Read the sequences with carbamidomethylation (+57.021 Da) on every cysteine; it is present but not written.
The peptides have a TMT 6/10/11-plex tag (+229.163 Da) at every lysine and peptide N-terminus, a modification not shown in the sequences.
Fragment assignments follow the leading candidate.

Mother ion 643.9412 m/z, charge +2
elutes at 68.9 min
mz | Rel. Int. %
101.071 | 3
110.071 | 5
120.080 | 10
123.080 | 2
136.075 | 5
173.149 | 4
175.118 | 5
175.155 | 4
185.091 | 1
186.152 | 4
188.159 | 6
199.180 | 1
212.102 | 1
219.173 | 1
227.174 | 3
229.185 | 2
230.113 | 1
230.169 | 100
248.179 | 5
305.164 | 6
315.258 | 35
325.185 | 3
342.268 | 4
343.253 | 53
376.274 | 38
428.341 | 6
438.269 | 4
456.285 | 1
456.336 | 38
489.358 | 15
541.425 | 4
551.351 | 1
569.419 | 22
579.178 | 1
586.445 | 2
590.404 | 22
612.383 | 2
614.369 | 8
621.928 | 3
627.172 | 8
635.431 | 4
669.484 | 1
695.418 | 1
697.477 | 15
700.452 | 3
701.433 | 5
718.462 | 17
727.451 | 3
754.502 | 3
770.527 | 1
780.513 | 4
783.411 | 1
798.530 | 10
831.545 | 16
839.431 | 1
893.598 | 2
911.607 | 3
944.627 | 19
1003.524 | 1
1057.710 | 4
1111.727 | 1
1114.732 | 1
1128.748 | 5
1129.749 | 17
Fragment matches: y1 +K (376.274); y2 +I (489.358); y3 +T (590.404); y4 +Q (718.462); y5 +L (831.545); y6 +L (944.627); b1 +I (343.253); b2 +L (456.336); b3 +L (569.419); b4 +Q (697.477); b5 +T (798.530); b6 +I (911.607); y4-H2O (700.452); y4-NH3 (701.433); b5-H2O (780.513); b6-H2O (893.598); a1 (315.258); a2 (428.341); a3 (541.425); a4 (669.484); a5 (770.527); prec-NH3 2+ (635.431); int LL-CO (199.180); int QT-H2O (212.102); int LL (227.174); int QT (230.113); Imm-Q (101.071); cleaved tag (230.169)
Sequences that fit: {"ILLQTIK": 0.95}
Mods: only the fixed ones; Matched intensity: 76%; Cleavages seen: 6 of 6; Precursor neutral mass: 1285.868 Da; Order taken from the database: none

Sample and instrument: The analysed material came from Mus musculus. Experimental condition: material: CD4+ T cell blasts; extract: streptavidin affinity purification; mixed: p110δ-AviTag vs control pull-down, unstimulated vs TCR-stimulated. The protein sample was treated with trypsin for digestion. How were the spectra acquired? On Q Exactive Plus, using HCD.